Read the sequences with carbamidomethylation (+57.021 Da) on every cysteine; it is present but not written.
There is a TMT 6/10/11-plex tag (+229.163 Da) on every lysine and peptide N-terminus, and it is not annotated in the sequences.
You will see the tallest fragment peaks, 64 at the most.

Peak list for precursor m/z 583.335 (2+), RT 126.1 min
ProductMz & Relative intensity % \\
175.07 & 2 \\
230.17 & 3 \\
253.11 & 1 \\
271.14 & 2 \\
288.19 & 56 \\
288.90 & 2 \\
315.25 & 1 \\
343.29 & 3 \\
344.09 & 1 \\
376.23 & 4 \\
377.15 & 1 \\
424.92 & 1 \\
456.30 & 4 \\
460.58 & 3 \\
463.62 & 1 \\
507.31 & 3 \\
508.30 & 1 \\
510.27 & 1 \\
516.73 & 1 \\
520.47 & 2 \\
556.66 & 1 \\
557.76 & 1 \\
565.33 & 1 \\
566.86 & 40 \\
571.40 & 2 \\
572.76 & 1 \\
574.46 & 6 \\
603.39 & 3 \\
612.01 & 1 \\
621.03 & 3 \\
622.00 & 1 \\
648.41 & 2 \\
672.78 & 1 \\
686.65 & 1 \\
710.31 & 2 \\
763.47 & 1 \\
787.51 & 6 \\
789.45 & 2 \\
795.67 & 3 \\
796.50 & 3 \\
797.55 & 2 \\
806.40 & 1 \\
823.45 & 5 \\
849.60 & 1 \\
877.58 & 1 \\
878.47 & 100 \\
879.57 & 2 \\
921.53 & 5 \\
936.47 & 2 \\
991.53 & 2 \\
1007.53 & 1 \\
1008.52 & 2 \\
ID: ILFCDLR (prob. 95%)
Modifications: only the fixed ones; Chemical formula: C50[13C]4H89N12[15N]O13S; Explained intensity: 62%; Protein's organism: Homo sapiens; Measured neutral mass: 1164.655 Da
Interpreted peaks: y1+ = 175.07, y2+ = 288.19, y5+ = 710.31, y6+ = 823.45, b1+ = 343.29, b2+ = 456.30, b3+ = 603.39, b5+ = 878.47, b6+ = 991.53, y2-NH3+ = 271.14, parent-H2O++ = 574.46, b5+ isotope = 879.57

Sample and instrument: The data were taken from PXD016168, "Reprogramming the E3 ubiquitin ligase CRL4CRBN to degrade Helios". Taxonomy: Homo sapiens. Conditions of this sample: run type: fraction series; strain: Jurkat; material: cells; health: T-cell acute lymphoblastic leukemia cell line; time: 4 hours; tmt channels: vehicle (DMSO) x3, ALV1 1 µM, ALV2 1 µM; fraction: 1. The digestion used trypsin. Spectra from Orbitrap Fusion Lumos, fragmentation method CID. Fragment tolerance: 0.5 m/z.